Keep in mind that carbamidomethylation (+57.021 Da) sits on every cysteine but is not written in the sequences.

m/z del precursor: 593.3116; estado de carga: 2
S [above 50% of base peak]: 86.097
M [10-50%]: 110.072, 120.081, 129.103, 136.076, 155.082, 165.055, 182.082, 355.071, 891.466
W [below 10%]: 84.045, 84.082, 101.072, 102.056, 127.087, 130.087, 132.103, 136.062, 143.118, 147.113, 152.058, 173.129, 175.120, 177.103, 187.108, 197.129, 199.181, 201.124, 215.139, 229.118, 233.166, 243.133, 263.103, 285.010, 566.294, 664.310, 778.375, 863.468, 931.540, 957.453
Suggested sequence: LDSLHPDLIY
Posterior probability: 0.99
Competing matches: none
Mass error: +0.8 ppm; Backbone bonds with an ion: 5 of 9; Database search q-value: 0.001; From protein: Coronin-1B (Coro1b, Q9WUM3); Species: Mus musculus; Measured neutral mass: 1184.609 Da; Peptide ends: one end was not made by the enzyme
Marked peaks:
immonium L/I 86.097
immonium H 110.072
immonium Y 136.076
y1 182.082
a2 201.124
b2 229.118
b5 566.294
b7 778.375
a8 863.468
b8 891.466

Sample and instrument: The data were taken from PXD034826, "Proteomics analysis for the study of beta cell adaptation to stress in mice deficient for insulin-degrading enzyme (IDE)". Sample source (organism): Mus musculus. The study asks how deficiency of insulin-degrading enzyme (IDE) affects protein homeostasis and the unfolded protein response in pancreatic beta cells. Islets from three IDE knockout and three wild-type non-obese diabetic (NOD) mice were compared by label-free proteomics, each sample injected three times. The sample: strain: NOD; material: pancreatic islets. The protein sample was treated with trypsin for digestion. MS used: timsTOF. Multiply charged fragments may be listed at their singly charged m/z, since the data were charge-deconvoluted.